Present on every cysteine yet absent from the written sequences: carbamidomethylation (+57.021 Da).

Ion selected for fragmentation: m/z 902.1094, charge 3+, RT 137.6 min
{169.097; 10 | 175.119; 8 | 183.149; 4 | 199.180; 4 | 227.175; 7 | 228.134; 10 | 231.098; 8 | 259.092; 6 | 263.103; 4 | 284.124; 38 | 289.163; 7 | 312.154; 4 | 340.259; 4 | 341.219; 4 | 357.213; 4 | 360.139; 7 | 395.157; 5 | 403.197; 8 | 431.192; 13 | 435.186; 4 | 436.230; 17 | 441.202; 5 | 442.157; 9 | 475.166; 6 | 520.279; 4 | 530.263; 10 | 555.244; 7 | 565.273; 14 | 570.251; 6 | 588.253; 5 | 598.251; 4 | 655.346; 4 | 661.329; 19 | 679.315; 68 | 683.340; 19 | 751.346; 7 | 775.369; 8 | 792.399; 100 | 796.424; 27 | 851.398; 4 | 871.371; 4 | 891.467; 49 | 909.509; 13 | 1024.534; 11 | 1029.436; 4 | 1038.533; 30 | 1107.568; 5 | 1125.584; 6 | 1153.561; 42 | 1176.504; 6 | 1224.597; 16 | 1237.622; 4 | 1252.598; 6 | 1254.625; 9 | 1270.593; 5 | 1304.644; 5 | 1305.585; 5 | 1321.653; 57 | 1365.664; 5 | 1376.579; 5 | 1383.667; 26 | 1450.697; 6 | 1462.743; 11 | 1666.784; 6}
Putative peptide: IKDYYILDTEEPADFVINEFNR, 0.99
Mods: none
Elemental formula: C124H182N28O40
Protein: Uncharacterized protein aq_2005 (aq_2005, O67808)
Organism: Aquifex aeolicus
Neutral mass: 2703.306 Da
Residues the ladder does not order: I1-D3
Peaks accounted for: 169.097 (int PA) | 175.119 (y1) | 199.180 (int IL-28) | 227.175 (int IL) | 228.134 (int IN) | 231.098 (int TE) | 259.092 (int EE) | 263.103 (int DF) | 284.124 (int PAD) | 289.163 (y2) | 357.213 (b3) | 360.139 (int TEE) | 431.192 (int PADF) | 436.230 (y3) | 475.166 (int DTEE) | 520.279 (b4) | 530.263 (int PADFV) | 555.244 (int DYYI) | 565.273 (y4) | 655.346 (a5) | 661.329 (y11^2+) | 679.315 (y5) | 683.340 (b5) | 775.369 (y6-17) | 792.399 (y6) | 796.424 (b6) | 891.467 (y7) | 909.509 (b7) | 1024.534 (b8) | 1038.533 (y8) | 1107.568 (b9-18) | 1125.584 (b9) | 1153.561 (y9) | 1224.597 (y10) | 1254.625 (b10) | 1321.653 (y11) | 1365.664 (b11-18) | 1383.667 (b11) | 1450.697 (y12) | 1666.784 (b14)

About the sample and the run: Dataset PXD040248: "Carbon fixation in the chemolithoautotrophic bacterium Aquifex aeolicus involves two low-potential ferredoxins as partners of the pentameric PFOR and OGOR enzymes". Sample origin: Aquifex aeolicus. Sample details: strain: VF5; material: cells; medium: SME mineral medium with H2/CO2 and thiosulfate; time: late exponential phase; extract: soluble fraction. Enzymatic digestion was performed using trypsin. The mass spectrometer used was Q Exactive, with HCD as the fragmentation method.